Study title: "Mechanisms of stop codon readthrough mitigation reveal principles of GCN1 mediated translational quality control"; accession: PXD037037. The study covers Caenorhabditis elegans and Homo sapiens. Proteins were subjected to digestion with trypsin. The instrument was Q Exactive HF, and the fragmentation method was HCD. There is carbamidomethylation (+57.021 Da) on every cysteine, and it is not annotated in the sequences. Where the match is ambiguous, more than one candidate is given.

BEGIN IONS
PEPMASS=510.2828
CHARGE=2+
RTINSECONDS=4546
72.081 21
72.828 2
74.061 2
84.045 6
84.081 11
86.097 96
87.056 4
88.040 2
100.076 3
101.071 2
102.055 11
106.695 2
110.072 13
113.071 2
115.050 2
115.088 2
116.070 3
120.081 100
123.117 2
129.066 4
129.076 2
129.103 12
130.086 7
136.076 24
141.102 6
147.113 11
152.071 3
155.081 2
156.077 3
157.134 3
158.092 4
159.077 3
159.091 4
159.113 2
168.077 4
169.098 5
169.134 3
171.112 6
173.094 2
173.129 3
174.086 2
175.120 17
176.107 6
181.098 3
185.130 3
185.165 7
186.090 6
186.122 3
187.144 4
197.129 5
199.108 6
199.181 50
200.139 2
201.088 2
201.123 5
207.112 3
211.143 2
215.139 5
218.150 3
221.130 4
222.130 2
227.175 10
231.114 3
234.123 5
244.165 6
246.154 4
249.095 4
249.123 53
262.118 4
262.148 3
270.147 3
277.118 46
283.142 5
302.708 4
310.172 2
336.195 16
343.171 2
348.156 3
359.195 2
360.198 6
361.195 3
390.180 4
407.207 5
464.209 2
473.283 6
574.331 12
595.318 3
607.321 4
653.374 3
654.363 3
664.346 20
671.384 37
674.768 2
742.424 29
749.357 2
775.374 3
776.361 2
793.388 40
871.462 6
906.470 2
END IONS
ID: LIEGSITMR
Confidence: 99%
Mods: none; Precursor error: +2.9 ppm; Bonds covered: 6 of 8; Protein: Intramembrane protease 2 (imp-2, P49049); Residues: 58-66; Species: Caenorhabditis elegans; Observed mass: 1018.551 Da
Labelled peaks:
  74.061 Imm-T
  84.045 Imm-E-H2O
  86.097 Imm-L/I
  102.055 Imm-E
  158.092 y(1)-NH3
  175.120 y(1)
  199.181 a(2)
  227.175 b(2)
  359.195 int(GSIT)
  390.180 y(3)-NH3
  407.207 y(3)
  607.321 y(5)
  664.346 y(6)
  775.374 y(7)-H2O
  776.361 y(7)-NH3
  793.388 y(7)
  906.470 y(8)
Further peaks fit a co-eluting peptide: FEAPTLNAR (2+), giving y(2) 246.154, b(2) 277.118, b(3) 348.156, y(3) 360.198, y(4) 473.283, y(5) 574.331, y(6) 671.384, y(7) 742.424, y(8) 871.462